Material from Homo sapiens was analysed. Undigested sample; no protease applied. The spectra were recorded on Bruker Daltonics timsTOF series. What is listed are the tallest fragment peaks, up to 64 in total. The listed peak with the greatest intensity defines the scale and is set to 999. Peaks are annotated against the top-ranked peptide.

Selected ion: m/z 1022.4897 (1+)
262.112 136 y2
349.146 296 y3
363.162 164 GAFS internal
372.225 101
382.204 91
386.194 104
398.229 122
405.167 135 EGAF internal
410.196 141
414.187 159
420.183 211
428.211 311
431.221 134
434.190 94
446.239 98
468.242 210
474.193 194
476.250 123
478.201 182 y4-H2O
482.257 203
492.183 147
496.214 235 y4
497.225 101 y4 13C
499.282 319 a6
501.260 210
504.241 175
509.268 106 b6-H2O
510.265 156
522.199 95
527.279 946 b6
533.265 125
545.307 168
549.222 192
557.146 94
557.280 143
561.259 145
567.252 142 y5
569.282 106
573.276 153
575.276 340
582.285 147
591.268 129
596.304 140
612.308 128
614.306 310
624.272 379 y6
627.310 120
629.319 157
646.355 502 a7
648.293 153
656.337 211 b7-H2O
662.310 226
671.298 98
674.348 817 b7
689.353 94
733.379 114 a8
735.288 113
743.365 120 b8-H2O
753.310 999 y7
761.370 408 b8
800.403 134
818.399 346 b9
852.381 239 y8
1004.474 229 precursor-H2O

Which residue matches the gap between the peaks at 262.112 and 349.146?
The gap is 87.034, which matches serine (S), residue mass 87.032.

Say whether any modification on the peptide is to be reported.
No, there is none to report.

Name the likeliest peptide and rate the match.
1. GIVEGAFSGW (0.99)

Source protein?
DNA topoisomerase 2-binding protein 1 (TOPBP1, Q92547), residues 1388 to 1397.

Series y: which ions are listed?
y2, y3, y4, y5, y6, y7 and y8.